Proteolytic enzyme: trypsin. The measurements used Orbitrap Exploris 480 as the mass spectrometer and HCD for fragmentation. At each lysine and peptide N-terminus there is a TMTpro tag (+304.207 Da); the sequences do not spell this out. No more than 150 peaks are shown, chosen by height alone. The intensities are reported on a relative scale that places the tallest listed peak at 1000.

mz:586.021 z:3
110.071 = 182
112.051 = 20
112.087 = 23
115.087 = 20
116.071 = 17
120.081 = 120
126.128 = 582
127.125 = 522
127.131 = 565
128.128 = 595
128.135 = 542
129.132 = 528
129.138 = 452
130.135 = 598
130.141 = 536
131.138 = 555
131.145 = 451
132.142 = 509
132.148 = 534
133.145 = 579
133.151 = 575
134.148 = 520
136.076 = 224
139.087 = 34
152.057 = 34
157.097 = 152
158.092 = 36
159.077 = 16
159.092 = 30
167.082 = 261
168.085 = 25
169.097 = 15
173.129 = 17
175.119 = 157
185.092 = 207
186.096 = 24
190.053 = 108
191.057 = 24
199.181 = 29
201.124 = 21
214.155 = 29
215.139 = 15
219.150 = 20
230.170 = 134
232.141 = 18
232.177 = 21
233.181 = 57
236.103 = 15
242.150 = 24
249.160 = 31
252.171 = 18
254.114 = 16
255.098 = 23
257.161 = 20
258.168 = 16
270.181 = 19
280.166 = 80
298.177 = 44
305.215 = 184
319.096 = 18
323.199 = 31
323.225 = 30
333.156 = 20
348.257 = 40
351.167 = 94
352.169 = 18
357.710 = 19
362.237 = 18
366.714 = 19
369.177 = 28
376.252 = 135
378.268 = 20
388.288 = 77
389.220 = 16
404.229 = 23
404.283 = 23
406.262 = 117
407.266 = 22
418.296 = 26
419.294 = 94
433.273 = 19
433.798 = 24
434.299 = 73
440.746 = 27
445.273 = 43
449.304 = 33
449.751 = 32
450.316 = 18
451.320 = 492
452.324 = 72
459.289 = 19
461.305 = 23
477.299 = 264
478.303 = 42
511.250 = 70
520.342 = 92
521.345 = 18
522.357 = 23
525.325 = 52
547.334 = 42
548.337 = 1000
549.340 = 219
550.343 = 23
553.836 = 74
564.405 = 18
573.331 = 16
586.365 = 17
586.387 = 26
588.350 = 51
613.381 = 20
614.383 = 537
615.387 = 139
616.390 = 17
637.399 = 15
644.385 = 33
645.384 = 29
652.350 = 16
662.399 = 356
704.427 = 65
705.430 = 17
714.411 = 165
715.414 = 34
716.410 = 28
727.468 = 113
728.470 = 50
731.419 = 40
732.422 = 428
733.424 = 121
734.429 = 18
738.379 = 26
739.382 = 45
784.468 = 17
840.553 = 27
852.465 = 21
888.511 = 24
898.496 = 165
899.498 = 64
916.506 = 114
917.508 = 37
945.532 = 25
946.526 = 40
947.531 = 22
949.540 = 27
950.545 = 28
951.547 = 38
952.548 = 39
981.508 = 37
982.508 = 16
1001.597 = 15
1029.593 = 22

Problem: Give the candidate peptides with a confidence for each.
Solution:
1) TAAPSPSLLYK, probability 99%

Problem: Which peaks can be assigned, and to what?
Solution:
126.128: tag reporter
127.125: tag reporter
127.131: tag reporter
128.128: tag reporter
128.135: tag reporter
129.132: tag reporter
129.138: tag reporter
130.135: tag reporter
130.141: tag reporter
131.138: tag reporter
131.145: tag reporter
132.142: tag reporter
132.148: tag reporter
133.145: tag reporter
133.151: tag reporter
134.148: tag reporter
136.076: Imm-Y
157.097: PS-28 internal
167.082: PS-18 internal
168.085: PS-18 internal M+1
169.097: AP internal
173.129: SL-28 internal
185.092: PS internal
186.096: PS internal M+1
201.124: SL internal
280.166: PSL-18 internal
298.177: PSL internal
305.215: intact tag
369.177: PSPS internal
378.268: a1
406.262: b1
407.266: b1 M+1
449.304: a2
451.320: y1
452.324: y1 M+1
459.289: b2-18
477.299: b2
478.303: b2 M+1
520.342: a3
521.345: a3 M+1
547.334: y7-18^2
548.337: b3
549.340: b3 M+1
550.343: b3 M+2
614.383: y2
615.387: y2 M+1
616.390: y2 M+2
704.427: a5
705.430: a5 M+1
714.411: b5-18
715.414: b5-18 M+1
727.468: y3
728.470: y3 M+1
732.422: b5
733.424: b5 M+1
734.429: b5 M+2
840.553: y4
888.511: a7
898.496: b7-18
899.498: b7-18 M+1
916.506: b7
917.508: b7 M+1
1001.597: a8
1029.593: b8

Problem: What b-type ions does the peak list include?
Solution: b1, b2, b3, b5, b7 and b8.

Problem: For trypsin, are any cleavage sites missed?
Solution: No.

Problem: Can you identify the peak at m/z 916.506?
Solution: The ion observed at m/z 916.506 is b7. It represents the first 7 residues (TAAPSPS), charge 1+.